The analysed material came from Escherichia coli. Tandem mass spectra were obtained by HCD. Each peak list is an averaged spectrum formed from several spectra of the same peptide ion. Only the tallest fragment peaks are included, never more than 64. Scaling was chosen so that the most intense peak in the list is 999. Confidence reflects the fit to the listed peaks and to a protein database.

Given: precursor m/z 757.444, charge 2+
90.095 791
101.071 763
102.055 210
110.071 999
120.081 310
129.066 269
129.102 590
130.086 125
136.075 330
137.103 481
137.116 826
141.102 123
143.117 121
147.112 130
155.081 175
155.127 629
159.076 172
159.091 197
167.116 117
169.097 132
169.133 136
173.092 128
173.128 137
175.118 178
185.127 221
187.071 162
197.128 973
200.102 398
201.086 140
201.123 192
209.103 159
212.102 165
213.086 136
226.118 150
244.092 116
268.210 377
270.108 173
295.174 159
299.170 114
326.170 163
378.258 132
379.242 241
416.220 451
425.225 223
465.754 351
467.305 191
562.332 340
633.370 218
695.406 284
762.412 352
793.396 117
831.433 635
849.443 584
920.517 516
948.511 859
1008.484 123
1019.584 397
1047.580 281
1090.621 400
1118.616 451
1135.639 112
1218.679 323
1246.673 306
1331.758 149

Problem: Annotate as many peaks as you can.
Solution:
155.127 → y1
268.210 → y2
467.305 → y4
295.174 → b2
562.332 → b5
633.370 → b6
762.412 → b7
849.443 → b8
425.225 → b8 2+
948.511 → b9
1047.580 → b10
1118.616 → b11
1246.673 → b12
137.116 → y1-H2O
378.258 → y3-H2O
379.242 → y3-NH3
831.433 → b8-H2O
416.220 → b8-H2O 2+
465.754 → b9-H2O 2+
920.517 → a9
1019.584 → a10
1090.621 → a11
1218.679 → a12
299.170 → internal VAQ
101.071 → immonium Q
102.055 → immonium E

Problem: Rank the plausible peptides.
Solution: R[+10.0083]QPAVAESVVAQIK[+8.0142]
Certainty: high, 99%